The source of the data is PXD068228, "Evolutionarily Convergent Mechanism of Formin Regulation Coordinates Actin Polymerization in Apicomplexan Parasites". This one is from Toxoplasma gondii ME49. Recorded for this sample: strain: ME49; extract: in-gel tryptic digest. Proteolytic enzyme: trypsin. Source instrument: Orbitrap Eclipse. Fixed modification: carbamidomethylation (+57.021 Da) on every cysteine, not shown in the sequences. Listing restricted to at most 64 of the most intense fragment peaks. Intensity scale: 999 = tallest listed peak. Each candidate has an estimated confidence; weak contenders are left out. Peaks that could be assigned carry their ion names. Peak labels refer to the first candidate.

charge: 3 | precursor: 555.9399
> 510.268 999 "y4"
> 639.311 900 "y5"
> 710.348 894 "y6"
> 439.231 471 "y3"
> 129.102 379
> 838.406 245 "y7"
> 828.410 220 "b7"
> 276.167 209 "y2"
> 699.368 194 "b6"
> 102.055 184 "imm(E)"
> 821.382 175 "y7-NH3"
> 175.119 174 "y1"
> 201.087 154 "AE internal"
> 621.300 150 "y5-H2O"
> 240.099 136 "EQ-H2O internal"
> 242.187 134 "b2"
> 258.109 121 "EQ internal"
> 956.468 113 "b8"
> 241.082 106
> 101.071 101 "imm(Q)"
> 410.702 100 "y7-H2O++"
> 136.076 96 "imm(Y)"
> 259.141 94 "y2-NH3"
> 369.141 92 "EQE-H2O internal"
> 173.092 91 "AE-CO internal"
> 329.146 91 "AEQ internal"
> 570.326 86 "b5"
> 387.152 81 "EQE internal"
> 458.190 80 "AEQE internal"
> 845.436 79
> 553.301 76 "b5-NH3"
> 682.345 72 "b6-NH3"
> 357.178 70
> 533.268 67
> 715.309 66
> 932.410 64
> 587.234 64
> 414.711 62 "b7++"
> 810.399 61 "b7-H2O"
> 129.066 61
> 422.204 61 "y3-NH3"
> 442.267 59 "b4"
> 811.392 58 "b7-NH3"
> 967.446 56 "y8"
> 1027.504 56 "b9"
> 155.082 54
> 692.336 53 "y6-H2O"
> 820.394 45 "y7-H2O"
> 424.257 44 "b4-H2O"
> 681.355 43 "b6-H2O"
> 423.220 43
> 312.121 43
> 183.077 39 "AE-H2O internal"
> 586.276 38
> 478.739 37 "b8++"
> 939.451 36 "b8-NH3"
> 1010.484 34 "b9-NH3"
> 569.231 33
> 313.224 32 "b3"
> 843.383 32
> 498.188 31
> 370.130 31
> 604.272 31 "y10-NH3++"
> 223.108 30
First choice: LKAEQEEQAEAYTR [0.85]; alternatively KLAEQEEQAEAYTR [0.10]
Modified residues: none | Chemical formula: C70H112N20O27 | Cleavages seen: 12 of 13 | Taxon: Toxoplasma gondii